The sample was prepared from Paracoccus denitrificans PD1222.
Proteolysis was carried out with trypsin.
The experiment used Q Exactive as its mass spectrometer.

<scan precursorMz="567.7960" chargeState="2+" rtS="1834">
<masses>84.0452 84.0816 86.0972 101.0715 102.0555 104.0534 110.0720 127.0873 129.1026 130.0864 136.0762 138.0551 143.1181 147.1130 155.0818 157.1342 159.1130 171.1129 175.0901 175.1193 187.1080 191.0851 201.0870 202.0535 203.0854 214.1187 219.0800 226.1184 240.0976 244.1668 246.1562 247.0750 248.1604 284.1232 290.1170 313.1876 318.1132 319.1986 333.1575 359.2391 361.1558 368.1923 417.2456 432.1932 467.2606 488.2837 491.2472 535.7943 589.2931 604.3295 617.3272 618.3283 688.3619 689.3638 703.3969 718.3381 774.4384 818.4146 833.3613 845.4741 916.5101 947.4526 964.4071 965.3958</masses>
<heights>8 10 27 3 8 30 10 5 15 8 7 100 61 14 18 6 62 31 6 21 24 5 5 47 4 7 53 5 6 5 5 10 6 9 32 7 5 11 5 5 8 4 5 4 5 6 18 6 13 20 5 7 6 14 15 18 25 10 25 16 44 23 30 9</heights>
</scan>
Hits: {"AM[Oxidation]AAAVLGDATK": "very strong"}
Mods: oxidation on M2
Formula: C47H83N13O17S
Calculated monoisotopic mass: 1133.5751 Da
Intensity explained: 40%
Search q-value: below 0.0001
Species: Paracoccus denitrificans
Neutral mass: 1133.577 Da
Order taken from the database: A1-M2, G8-D9
What each peak is:
84.0816: immonium K-NH3
86.0972: immonium L/I
104.0534: immonium M
129.1026: y1-H2O
130.0864: y1-NH3
147.1130: y1
155.0818: b2-CH4SO
191.0851: a2
214.1187: int AAA
219.0800: b2
226.1184: b3-CH4SO
248.1604: y2
290.1170: b3
313.1876: int AAAV
319.1986: y3
333.1575: a4
361.1558: b4
368.1923: b5-CH4SO
432.1932: b5
467.2606: b6-CH4SO
491.2472: y5
535.7943: parent-CH4SO++
604.3295: y6
703.3969: y7
774.4384: y8
845.4741: y9
916.5101: y10
Probably co-isolated: SVEEAEELAR/2 at m/z 566.78, with y1 175.1193, b2 187.1080, y2 246.1562, y3 359.2391, y4 488.2837, y5 617.3272, y6 688.3619